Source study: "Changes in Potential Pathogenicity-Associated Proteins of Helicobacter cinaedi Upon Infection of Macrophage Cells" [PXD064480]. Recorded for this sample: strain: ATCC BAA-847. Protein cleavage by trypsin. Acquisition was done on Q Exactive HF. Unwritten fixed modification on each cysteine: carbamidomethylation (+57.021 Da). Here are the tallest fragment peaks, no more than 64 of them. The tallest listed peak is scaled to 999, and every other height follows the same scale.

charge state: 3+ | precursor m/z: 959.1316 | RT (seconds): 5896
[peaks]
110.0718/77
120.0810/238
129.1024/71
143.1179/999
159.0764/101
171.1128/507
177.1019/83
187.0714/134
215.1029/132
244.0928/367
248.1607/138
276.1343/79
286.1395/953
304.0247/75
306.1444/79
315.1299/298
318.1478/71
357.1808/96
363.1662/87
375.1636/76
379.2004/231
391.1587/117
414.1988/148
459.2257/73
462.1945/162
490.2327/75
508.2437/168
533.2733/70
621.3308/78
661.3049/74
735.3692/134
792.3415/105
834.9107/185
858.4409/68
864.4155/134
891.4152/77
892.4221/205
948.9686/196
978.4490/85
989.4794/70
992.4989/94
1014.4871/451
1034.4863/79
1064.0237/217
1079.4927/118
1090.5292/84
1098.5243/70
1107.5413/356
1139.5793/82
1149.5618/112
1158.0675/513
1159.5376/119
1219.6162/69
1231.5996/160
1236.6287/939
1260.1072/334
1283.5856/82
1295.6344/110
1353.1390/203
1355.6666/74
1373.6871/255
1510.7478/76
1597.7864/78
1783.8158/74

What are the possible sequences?
#1 AVDAGFTSVMIDASHHPFKENLEMTK (99%)

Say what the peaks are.
Imm-H 110.07; Imm-F 120.08; y1-18 129.10; a2 143.12; int. AS 159.08; b2 171.11; int. DA 187.07; int. VD 215.10; int. EN 244.09; y2 248.16; int. AGF 276.13; b3 286.14; int. GFT 306.14; int. SVM 318.15; b4 357.18; y3 379.20; int. DAGF 391.16; b5 414.20; int. VMID 459.23; y4-18 490.23; y4 508.24; y5 621.33; y6 735.37; y14^2+ 834.91; y7 864.42; y15^2+ 892.42; y16^2+ 948.97; y8 992.50; y17^2+ 1014.49; y18^2+ 1064.02; y19-18^2+ 1098.52; y19^2+ 1107.54; y9 1139.58; y20-17^2+ 1149.56; y20^2+ 1158.07; y10-17 1219.62; y21^2+ 1231.60; y10 1236.63; y22^2+ 1260.11; y23^2+ 1295.63; y24^2+ 1353.14; y11-18 1355.67; y11 1373.69; y12 1510.75; y13 1597.79

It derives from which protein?
Fructose-1,6-bisphosphate aldolase, class II (fba, A0ABN0BAG8), residues 93 to 118.

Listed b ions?
b2, b3, b4 and b5.

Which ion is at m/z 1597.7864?
The ion observed at m/z 1597.7864 is y13. It represents the last 13 residues (SHHPFKENLEMTK), charge 1+.